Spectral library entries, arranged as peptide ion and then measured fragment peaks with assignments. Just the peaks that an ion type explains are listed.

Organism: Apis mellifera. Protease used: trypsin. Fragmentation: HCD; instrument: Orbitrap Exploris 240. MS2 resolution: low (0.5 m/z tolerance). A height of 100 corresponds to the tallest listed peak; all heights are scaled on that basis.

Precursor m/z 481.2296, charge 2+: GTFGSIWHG
110.18 22 H immonium
120.17 100 F immonium
131.18 18 a2
141.20 7 b2-H2O
195.18 3 y2-H2O
213.20 61 y2
288.18 4 b3-H2O
381.18 2 y3-H2O
399.20 19 y3
400.17 3 y3 iso1
512.29 3 y4
581.32 7 y5-H2O
599.35 6 y5
638.33 4 y6-H2O
656.36 16 y6
657.34 5 y6 iso1
803.44 2 y7
Match probability: 99%

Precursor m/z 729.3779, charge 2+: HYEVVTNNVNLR
136.19 30 Y immonium
175.20 29 y1
273.22 100 a2
288.24 12 y2
301.21 90 b2
385.33 10 y3-NH3
412.25 55 b3-H2O
413.20 13 b3-H2O iso1
430.22 28 b3
501.30 13 a4 or y4
529.31 17 b4
628.34 9 b5
711.47 15 b6-H2O
830.57 35 y7
831.47 11 y7 iso1
929.65 37 y8
930.62 16 y8 iso1
1028.70 36 y9
1029.67 16 y9 iso1
1157.77 76 y10
1158.72 47 y10 iso1
1320.81 47 y11
1321.81 30 y11 iso1
Match probability: 99%